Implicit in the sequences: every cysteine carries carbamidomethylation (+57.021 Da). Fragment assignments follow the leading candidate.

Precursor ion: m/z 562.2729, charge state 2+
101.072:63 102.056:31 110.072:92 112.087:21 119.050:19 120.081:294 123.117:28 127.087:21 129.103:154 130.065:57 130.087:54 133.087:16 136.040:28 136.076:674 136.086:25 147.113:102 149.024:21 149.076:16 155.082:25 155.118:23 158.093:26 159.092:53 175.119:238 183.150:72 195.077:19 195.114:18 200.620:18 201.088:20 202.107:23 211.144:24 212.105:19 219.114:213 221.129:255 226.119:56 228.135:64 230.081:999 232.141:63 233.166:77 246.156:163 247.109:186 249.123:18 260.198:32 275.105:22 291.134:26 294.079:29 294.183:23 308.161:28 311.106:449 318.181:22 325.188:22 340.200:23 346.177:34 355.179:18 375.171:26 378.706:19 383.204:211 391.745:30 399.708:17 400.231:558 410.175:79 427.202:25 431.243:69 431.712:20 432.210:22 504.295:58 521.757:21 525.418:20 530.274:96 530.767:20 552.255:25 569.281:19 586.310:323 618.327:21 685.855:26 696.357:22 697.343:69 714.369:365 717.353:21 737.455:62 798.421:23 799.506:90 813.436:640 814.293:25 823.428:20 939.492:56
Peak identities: 136.076 = immonium Y; 813.436 = y7; 400.231 = y4; 311.106 = b2; 714.369 = y6; 586.310 = y5; 175.119 = y1; 383.204 = y4-NH3; 247.109 = b2-CH4SO; 246.156 = y2; 530.274 = precursor-CH4SO++; 410.175 = b3; 697.343 = y6-NH3; 228.135 = int(VQ); 101.072 = immonium Q; 226.119 = int(PGA); 159.092 = immonium W; 346.177 = b3-CH4SO; 158.093 = y1-NH3; 375.171 = int(M(+15.99)VQ); 155.082 = int(PG); 112.087 = immonium R-NH3; 127.087 = int(PG-CO); 569.281 = y5-NH3; 200.620 = y4++
Call: YM(+15.99)VQWPGAR [high]
Theoretical neutral mass: 1122.5280 Da
Error: +2.8 ppm
Share of listed intensity explained: 55%
Protein: Constitutive coactivator of PPAR-gamma-like protein 1 (FAM120A, Q9NZB2)
Organism: Homo sapiens
Observed mass: 1122.531 Da

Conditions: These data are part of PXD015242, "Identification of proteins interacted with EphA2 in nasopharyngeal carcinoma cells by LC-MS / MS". This sample is of Homo sapiens origin. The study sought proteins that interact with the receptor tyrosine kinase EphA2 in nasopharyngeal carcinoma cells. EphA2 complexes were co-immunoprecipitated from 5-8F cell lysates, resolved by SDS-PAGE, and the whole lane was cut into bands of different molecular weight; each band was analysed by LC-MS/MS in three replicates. The sample: strain: 5-8F nasopharyngeal carcinoma cell line; material: cell lysate; health: nasopharyngeal carcinoma; extract: anti-EphA2 co-immunoprecipitate, SDS-PAGE in-gel tryptic digest. Enzyme used for proteolysis: trypsin. Which instrument and fragmentation? Q Exactive and HCD.